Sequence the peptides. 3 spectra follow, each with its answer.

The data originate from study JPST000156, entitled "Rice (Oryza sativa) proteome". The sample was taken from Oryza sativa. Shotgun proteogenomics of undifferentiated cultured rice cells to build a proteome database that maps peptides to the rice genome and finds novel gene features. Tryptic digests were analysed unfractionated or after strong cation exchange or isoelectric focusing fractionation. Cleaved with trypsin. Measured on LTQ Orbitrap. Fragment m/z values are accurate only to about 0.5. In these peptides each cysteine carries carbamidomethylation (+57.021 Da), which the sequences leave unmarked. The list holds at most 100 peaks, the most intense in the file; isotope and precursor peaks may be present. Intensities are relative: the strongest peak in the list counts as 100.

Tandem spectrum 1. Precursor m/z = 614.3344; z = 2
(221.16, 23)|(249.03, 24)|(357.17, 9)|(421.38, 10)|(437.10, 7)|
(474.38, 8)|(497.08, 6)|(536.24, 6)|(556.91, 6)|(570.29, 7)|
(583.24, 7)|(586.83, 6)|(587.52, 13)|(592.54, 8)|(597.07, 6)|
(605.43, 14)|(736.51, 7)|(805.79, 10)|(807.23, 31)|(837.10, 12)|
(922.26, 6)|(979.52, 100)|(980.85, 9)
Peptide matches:
1. TFGDALSYLLK (0.99)
Monoisotopic mass: 1226.6547 Da | Mass error: -0.4 ppm | Bond coverage: 4 of 10 | Stretches of unproven order: T1-F2, G3-D4, L6-S7, Y8-K11
Identified fragments: 536.24 y4 | 736.51 y6 | 807.23 y7 | 979.52 y9 | 249.03 b2 | 421.38 b4 | 474.38 b5-18 | 221.16 a2

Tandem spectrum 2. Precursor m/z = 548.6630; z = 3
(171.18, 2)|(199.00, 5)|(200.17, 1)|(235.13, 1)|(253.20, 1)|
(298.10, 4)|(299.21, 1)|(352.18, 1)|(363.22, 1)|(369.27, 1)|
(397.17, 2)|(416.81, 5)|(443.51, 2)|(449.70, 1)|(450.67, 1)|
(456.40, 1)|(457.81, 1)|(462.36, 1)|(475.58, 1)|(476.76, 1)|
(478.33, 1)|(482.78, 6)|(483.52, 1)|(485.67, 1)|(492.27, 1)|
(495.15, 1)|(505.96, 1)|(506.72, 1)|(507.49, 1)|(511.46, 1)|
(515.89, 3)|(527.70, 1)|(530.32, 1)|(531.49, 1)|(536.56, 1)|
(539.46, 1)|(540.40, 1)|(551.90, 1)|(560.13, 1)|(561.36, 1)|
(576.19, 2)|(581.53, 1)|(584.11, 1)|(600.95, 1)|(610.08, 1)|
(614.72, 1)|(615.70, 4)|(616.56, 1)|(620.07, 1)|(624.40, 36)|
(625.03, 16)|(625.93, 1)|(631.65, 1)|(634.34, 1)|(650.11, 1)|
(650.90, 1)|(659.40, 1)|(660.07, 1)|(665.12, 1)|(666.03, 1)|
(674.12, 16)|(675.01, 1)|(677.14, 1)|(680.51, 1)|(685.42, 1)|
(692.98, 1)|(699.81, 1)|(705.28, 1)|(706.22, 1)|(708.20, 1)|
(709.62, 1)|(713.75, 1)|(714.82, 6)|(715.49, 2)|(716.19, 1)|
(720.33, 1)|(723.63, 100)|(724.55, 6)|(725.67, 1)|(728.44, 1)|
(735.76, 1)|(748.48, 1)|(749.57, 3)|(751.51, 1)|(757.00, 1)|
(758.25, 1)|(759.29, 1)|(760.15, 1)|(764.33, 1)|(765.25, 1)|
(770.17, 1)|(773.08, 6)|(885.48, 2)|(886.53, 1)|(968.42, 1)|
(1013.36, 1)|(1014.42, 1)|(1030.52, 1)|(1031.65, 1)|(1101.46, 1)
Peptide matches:
1. VVVVPHKHNGVFIAK (0.99)
Monoisotopic mass: 1642.9671 Da | Mass error: +0.0 ppm | Bond coverage: 7 of 14 | Stretches of unproven order: H6-K7, H8-A14
Identified fragments: 885.48 y8 | 576.19 y10^2 | 624.40 y11^2 | 416.81 y11^3 | 674.12 y12^2 | 723.63 y13^2 | 482.78 y13^3 | 773.08 y14^2 | 515.89 y14^3 | 199.00 b2 | 298.10 b3 | 749.57 b14^2 | 171.18 a2 | 886.53 y8 M+1

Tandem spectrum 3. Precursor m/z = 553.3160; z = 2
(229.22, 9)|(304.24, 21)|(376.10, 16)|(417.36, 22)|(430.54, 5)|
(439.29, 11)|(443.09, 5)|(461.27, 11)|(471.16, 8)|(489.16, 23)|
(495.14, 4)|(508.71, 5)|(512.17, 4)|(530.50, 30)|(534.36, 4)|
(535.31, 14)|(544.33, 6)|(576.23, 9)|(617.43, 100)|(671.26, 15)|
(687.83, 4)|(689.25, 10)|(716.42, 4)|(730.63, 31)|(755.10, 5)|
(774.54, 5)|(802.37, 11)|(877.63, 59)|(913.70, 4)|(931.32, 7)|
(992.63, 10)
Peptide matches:
1. LDFLSLLER (0.99)
Monoisotopic mass: 1104.6179 Da | Mass error: -0.4 ppm | Bond coverage: 7 of 8 | Stretches of unproven order: E8-R9
Identified fragments: 304.24 y2 | 417.36 y3 | 530.50 y4 | 617.43 y5 | 730.63 y6 | 877.63 y7 | 439.29 y7^2 | 992.63 y8 | 229.22 b2 | 376.10 b3 | 489.16 b4 | 576.23 b5 | 689.25 b6 | 802.37 b7 | 430.54 y7-18^2 | 471.16 b4-18 | 671.26 b6-18 | 913.70 b8-18 | 461.27 a4 | 774.54 a7 | 544.33 prec-18^2